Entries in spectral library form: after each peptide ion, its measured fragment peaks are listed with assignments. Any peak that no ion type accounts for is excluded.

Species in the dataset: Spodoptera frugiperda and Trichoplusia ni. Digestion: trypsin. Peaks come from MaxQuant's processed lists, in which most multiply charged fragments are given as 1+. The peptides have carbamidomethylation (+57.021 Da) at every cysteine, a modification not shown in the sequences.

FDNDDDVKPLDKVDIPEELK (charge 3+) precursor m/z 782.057
120.081 948 Imm-F
129.102 472 y1-H2O
130.086 96 y1-NH3
147.113 201 y1
199.108 127 internal PE-CO
202.083 21 internal DN-CO
227.103 229 internal PE
228.172 30 internal VK
230.078 100 internal DN
235.108 310 a2
244.129 48 internal DK
260.198 249 y2
263.102 281 b2
326.173 40 internal PLD
343.199 26 internal DVK
345.105 98 internal DND
346.090 48 internal DDD
356.145 292 internal PEE
371.229 82 y3-H2O
377.144 26 b3
389.243 50 y3
454.268 127 internal KPLD
460.131 165 internal DNDD
469.230 140 internal IPEE
492.175 92 b4
553.339 83 internal PLDKV
607.209 45 b5
615.336 999 y5
668.365 110 internal PLDKVD
704.219 35 b6-H2O
722.224 39 b6
728.419 356 y6
762.437 223 y13(2+)
804.269 32 b7-NH3
843.448 445 y7
942.515 378 y8
984.523 107 y17(2+)
1041.528 194 y18(2+)
1070.611 129 y9
1185.642 47 y10
1395.771 861 y12
1622.936 72 y14
1737.962 68 y15
1852.994 96 y16
2197.104 360 y19
P(correct): 0.99

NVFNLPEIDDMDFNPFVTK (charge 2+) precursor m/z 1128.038
120.081 79 Imm-F
186.124 479 a2
214.119 440 b2
227.103 134 internal PE
245.129 35 internal PF
248.162 63 y2
262.119 272 internal FN
361.187 339 b3
375.203 63 internal FNL
445.247 40 internal PFVT
455.212 59 internal PEID
475.232 176 b4
570.240 56 internal PEIDD
588.315 186 b5
591.350 446 y5
705.397 77 y6
852.468 224 y7
967.501 59 y8
1328.589 165 y11
1667.766 999 y14
P(correct): 0.99

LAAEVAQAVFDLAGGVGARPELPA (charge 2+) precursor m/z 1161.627
143.082 20 internal AA
185.129 97 b2
187.108 121 y2
200.104 36 internal AQ
201.087 74 internal AE
227.102 32 internal PE
256.166 97 b3
271.140 29 internal AQA
272.125 80 internal AAE
282.144 19 internal AEV-H2O
299.171 33 internal VAQ
300.156 91 internal AEV
300.192 20 y3
340.188 32 internal PEL
357.213 33 a4
367.196 26 b4-H2O
370.212 26 internal VAQA
371.194 107 internal AAEV
385.208 167 b4
466.271 20 b5-H2O
484.278 117 b5
526.291 32 y5
527.321 31 a6
555.318 89 b6
682.383 214 y6
754.421 185 b8
810.448 384 y8
853.480 32 b9
909.509 67 y9
966.536 159 y10
1023.558 629 y11
1094.594 434 y12
1207.679 475 y13
1322.715 473 y14
1469.780 999 y15
1568.842 766 y16
1639.879 290 y17
1640.895 476 b18
1767.954 395 y18
1796.974 32 b19
1838.980 542 y19
P(correct): 0.99

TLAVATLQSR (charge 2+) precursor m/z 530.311
143.118 84 internal AV-CO
171.113 27 internal AV
173.094 18 internal AT
175.119 36 y1
187.144 723 a2
215.139 423 b2
242.149 36 internal LQ
262.150 26 y2
286.176 292 b3
390.210 28 y3
503.295 46 y4
604.346 218 y5
675.379 753 y6
774.446 484 y7
845.485 999 y8
P(correct): 0.99

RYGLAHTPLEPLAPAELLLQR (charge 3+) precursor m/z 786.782
136.076 12 Imm-Y
141.103 11 internal AP-CO
169.097 19 internal AP
171.113 17 internal GL
175.119 22 y1
183.149 127 internal PL-CO
199.108 11 internal TP
211.144 158 internal PL
227.103 35 internal EP
282.181 246 internal PLA
298.141 45 internal PAE
303.177 16 y2
312.192 13 internal TPL
340.188 92 internal PLE
349.690 66 b6(2+)
391.207 23 b7-H2O(2+)
411.222 38 internal EPLA
416.263 15 y3
437.240 43 internal PLEP
439.737 15 b8-H2O(2+)
529.346 38 y4
560.798 90 b10-H2O(2+)
561.310 135 b5
609.319 14 b11-H2O(2+)
642.434 77 y5
670.377 17 a6
698.373 106 b6
701.388 16 b13-H2O(2+)
781.418 37 b7-H2O
799.421 430 b7
842.511 62 y7
939.565 999 y8
981.559 16 a9
991.553 89 b9-H2O
1009.565 176 b9
1010.601 330 y9
1110.599 113 a10
1121.580 16 b10-NH3
1123.684 81 y10
1138.605 601 b10
1220.738 773 y11
1235.657 176 b11
1348.743 57 b12
1349.775 84 y12
1391.779 37 a13
1419.785 23 b13
P(correct): 0.99